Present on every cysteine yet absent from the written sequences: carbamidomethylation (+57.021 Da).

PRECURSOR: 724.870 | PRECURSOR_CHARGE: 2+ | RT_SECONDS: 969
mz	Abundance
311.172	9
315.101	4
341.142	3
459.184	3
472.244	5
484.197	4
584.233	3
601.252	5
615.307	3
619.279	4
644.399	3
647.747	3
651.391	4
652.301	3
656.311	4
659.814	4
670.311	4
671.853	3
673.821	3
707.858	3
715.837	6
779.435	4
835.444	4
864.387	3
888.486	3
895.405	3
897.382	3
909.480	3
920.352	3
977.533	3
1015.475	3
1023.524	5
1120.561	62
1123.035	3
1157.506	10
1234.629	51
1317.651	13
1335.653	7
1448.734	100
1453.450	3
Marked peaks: 651.391 is y5, 779.435 is y6, 1023.524 is y8, 1120.561 is y9, 1234.629 is y10, 1335.653 is y11, 670.311 is b6, 1317.651 is y11-H2O, 659.814 is y11-NH3^2, 311.172 is b3-H2O, 652.301 is b6-H2O, 895.405 is b8-NH3, 1157.506 is b10-NH3, 584.233 is int PEDQN
ID: LTNPEDQNYVKK (almost certain, 99%)
Modifications: none
Formula: C63H101N17O22
Calculated monoisotopic mass: 1447.7307 Da
Matched intensity: 50%
Bond coverage: 6 of 11
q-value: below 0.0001
Protein's organism: Flavobacterium johnsoniae
Neutral mass: 1447.725 Da
Order not fixed by the main ion series: E5-D6, N8-K12

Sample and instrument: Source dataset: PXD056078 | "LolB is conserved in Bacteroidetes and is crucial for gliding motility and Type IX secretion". The sample comes from Flavobacterium johnsoniae. Membranes pelleted by ultracentrifugation, inner membrane solubilized with N-lauroylsarcosine; FASP trypsin digestion; nanoElute2 60 min gradient, C18 25 cm column; timsTOF Pro PASEF; PEAKS label-free quantification. The proteins underwent trypsin digestion. Measurements were performed with timsTOF Pro as the instrument.